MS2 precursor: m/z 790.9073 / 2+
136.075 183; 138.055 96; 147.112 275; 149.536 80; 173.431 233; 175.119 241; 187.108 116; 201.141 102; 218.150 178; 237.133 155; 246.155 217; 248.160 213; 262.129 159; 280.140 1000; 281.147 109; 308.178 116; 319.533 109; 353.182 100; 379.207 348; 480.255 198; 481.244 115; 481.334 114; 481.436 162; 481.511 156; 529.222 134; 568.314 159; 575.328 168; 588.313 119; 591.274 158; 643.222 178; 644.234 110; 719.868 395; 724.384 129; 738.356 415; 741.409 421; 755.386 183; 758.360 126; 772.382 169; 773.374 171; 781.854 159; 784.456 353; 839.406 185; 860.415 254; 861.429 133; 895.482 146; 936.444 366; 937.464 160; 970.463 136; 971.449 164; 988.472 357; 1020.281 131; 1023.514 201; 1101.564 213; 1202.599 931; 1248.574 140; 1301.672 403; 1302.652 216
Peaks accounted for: 147.112 y1 +K; 248.160 y2 +T; 773.374 y7; 860.415 y8 +S; 988.472 y9 +Q; 1101.564 y10 +I; 1202.599 y11 +T; 1301.672 y12 +V; 719.868 y13(2+) +H; 755.386 y14(2+) +A; 280.140 b3 +AAH; 379.207 b4 +V; 480.255 b5 +T; 1023.514 b11; 970.463 y9-H2O; 971.449 y9-NH3; 262.129 b3-H2O; 575.328 b6-H2O; 237.133 internal HV; 136.075 Imm-Y; 281.147 b3 M+1; 861.429 y8 M+1
Possible sequences:
* AAHVTIQSSGAFYTK (0.99)
PTMs: none
Mass error: +0.4 ppm
Matched intensity: 51%
Backbone bonds with an ion: 11 of 14
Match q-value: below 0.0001
Source protein: Alpha-2-macroglobulin-P (A2m, Q6GQT1)
Observed mass: 1579.800 Da

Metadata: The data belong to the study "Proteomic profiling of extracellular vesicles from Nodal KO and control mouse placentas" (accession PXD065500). organism=Mus musculus. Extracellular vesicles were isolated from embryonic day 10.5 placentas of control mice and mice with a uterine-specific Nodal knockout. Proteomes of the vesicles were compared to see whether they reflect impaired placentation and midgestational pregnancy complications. Recorded for this sample: material: placental extracellular vesicles; time: embryonic day 10.5; extract: size exclusion chromatography EVs, gel band. Protein digestion was performed with trypsin. Source instrument: Orbitrap Fusion.